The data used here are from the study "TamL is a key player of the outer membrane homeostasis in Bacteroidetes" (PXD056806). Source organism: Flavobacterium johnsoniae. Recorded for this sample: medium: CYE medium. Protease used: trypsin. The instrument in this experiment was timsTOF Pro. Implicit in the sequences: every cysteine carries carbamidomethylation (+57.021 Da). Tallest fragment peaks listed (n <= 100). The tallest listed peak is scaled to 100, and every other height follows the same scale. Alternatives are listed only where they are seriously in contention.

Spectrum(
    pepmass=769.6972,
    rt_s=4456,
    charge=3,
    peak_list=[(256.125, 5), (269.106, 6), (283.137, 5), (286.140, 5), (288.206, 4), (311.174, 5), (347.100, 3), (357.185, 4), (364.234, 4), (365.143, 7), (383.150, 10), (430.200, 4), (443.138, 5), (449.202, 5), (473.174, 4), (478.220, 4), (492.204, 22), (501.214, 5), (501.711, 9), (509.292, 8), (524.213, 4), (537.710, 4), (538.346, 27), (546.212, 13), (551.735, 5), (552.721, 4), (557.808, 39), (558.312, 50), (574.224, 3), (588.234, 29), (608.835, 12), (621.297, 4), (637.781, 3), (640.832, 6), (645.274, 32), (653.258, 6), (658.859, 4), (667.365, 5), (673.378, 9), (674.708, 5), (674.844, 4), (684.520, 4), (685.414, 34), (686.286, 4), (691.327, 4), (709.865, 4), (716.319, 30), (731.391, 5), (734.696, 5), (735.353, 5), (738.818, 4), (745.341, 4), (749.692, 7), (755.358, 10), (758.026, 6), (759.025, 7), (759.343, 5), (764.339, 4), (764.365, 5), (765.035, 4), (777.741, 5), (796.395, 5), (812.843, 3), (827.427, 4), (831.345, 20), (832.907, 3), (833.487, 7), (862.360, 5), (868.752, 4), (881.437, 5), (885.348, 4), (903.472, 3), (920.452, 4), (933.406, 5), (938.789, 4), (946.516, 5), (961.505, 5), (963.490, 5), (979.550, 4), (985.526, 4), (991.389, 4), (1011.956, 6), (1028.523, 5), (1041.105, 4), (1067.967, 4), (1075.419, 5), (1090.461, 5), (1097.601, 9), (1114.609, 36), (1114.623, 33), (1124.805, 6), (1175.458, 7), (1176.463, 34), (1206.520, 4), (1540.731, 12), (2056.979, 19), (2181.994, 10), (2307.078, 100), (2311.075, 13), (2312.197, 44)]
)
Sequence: HNMYVADCTTPANFFHLLR
Reliability: 0.98
Theoretical neutral mass: 2306.0725 Da
Bond coverage: 12 of 18
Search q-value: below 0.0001
Measured neutral mass: 2306.070 Da
Stretches of unproven order: H1-M3, N13-F14, H16-L17, L18-R19
Labelled peaks:
286.140	internal-VAD
288.206	y2
347.100	internal-ADC
364.234	internal-HLL
365.143	b3-H2O
383.150	b3
449.202	internal-YVAD
509.292	y8(2+)
537.710	b9-H2O(2+)
538.346	y4
546.212	b4
557.808	y9(2+)
558.312	y9(2+)+i
588.234	b10-H2O(2+)
645.274	b5
658.859	y11(2+)
685.414	y5
716.319	b6
796.395	y13(2+)
831.345	b7
881.437	y15(2+)
946.516	y7
991.389	b8
1097.601	y9-NH3
1114.609	y9
1175.458	b10-H2O
1176.463	b10-NH3
2307.078	p